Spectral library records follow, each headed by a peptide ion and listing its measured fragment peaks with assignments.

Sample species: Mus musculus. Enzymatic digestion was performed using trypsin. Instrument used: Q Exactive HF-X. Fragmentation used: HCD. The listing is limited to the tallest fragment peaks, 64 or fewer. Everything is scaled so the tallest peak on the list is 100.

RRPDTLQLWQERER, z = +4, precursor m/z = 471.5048
136.076	36	?
147.113	22	?
159.091	42	imm W
175.119	44	y1+
185.165	27	?
187.144	12	int(TL-CO)
215.139	16	int(TL)
227.156	14	?
263.148	100	b4++
272.173	13	?
288.203	15	?
304.163	4	y2+
313.672	5	b5++
343.198	4	int(TLQ)
352.161	5	?
370.214	10	b6++
378.727	7	?
434.244	45	b7++
508.768	21	y7++
564.284	20	y8-NH3++
572.797	35	y8++
588.272	21	?
592.783	21	?
601.774	29	?
608.655	20	?
609.314	24	b5-NH3+
651.309	24	?
679.862	53	y10++
700.336	19	y5-NH3+
701.329	10	?
702.443	19	?
736.360	9	?
737.422	13	?
807.361	4	?
827.421	6	?
835.421	4	?
851.385	17	?
886.424	10	y6-NH3+
903.435	3	y6+
935.418	5	?
938.445	2	?
988.448	5	?
999.489	4	?
1026.517	2	?
1027.491	2	?
1034.568	6	?
1035.557	4	?
1056.445	2	?
1103.470	5	?
1202.604	2	?
P(correct): 0.99

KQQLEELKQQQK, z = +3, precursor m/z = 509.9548
110.072	18	?
129.102	99	y1-H2O+
130.087	12	y1-NH3+
136.076	7	?
147.113	23	y1+
175.119	13	?
215.114	9	?
240.134	8	b2-NH3+
260.196	11	?
272.171	8	?
292.680	100	?
308.171	7	?
368.191	4	b3-NH3+
385.220	6	b3+
386.203	3	y3-NH3+
386.737	7	y6++
390.246	6	?
445.242	9	?
452.551	8	?
487.299	48	?
496.239	6	?
584.352	60	?
610.305	7	?
614.279	7	?
627.348	10	b5+
659.383	10	y5+
689.360	9	?
691.876	9	?
700.370	6	?
712.276	4	?
729.303	31	?
756.385	7	b6+
758.281	4	?
802.442	9	?
815.293	4	?
828.370	7	?
871.447	6	?
889.472	10	?
943.399	26	?
P(correct): 0.99

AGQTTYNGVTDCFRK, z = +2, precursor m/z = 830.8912
129.066	29	b2+
129.102	38	y1-H2O+
136.076	24	imm Y
146.092	18	?
175.120	47	?
186.087	19	int(GQ)
212.103	16	int(QT-H2O)
213.086	14	?
229.130	13	a3+
230.114	12	int(QT)
257.125	44	b3+
269.124	10	?
303.214	8	y2+
312.097	8	?
313.150	15	?
330.108	11	?
340.162	16	b4-H2O+
358.171	27	b4+
406.170	15	?
423.198	23	?
424.186	11	?
425.196	6	?
441.211	22	b5-H2O+
459.219	10	b5+
546.333	10	?
553.293	44	y4+
554.772	9	?
585.337	41	?
586.254	9	?
604.272	13	b6-H2O+
641.270	9	?
652.307	11	y11++
668.318	19	y5+
694.318	6	y12-NH3++
702.829	17	y12++
759.848	14	?
769.363	68	y6+
781.462	34	?
791.849	45	?
822.383	31	precursor-NH3++
911.404	10	?
925.455	82	y8+
927.441	10	?
988.445	9	?
1005.458	14	?
1022.470	20	y9-NH3+
1026.555	18	?
1039.497	100	y9+
1113.571	11	?
1170.611	31	?
1185.523	16	y10-NH3+
1202.560	86	y10+
1206.553	8	?
1286.584	10	y11-NH3+
1303.608	58	y11+
1386.669	7	?
1387.615	8	?
1404.657	40	y12+
1406.639	11	?
P(correct): 0.99